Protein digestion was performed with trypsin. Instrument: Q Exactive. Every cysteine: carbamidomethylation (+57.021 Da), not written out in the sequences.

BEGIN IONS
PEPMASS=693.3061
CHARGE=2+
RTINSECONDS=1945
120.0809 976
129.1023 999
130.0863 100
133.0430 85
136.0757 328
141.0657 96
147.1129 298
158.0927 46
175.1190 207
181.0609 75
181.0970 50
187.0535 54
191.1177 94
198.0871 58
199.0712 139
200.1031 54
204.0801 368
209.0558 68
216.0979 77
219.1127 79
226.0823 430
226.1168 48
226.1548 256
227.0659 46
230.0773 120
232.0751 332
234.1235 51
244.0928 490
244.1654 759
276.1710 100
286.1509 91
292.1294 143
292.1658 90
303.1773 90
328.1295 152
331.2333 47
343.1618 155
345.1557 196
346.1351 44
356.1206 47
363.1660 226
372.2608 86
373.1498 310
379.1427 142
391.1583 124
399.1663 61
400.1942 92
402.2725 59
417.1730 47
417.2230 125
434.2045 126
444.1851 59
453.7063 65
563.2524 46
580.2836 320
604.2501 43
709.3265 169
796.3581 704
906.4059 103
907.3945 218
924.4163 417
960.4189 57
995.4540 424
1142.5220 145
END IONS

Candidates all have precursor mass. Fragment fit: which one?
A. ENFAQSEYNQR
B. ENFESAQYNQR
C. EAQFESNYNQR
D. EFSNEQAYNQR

Candidate A. Matches (b and y ions) = 11 for A, 8 for B, 4 for C and 4 for D.

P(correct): 0.99
Assignments: 120.08 imm(F); 136.08 imm(Y); 158.09 y1-NH3; 175.12 y1; 191.12 internal FA-CO; 200.10 internal AQ; 216.10 a2; 219.11 internal FA; 226.08 b2-H2O; 227.07 b2-NH3; 244.09 b2; 286.15 y2-NH3; 303.18 y2; 363.17 a3; 373.15 b3-H2O; 391.16 b3; 400.19 y3-NH3; 417.22 y3; 434.20 internal FAQS; 444.19 b4-H2O; 453.71 y7-H2O++; 563.25 y4-NH3; 580.28 y4; 709.33 y5; 796.36 y6; 906.41 y7-H2O; 907.39 y7-NH3; 924.42 y7; 995.45 y8; 1142.52 y9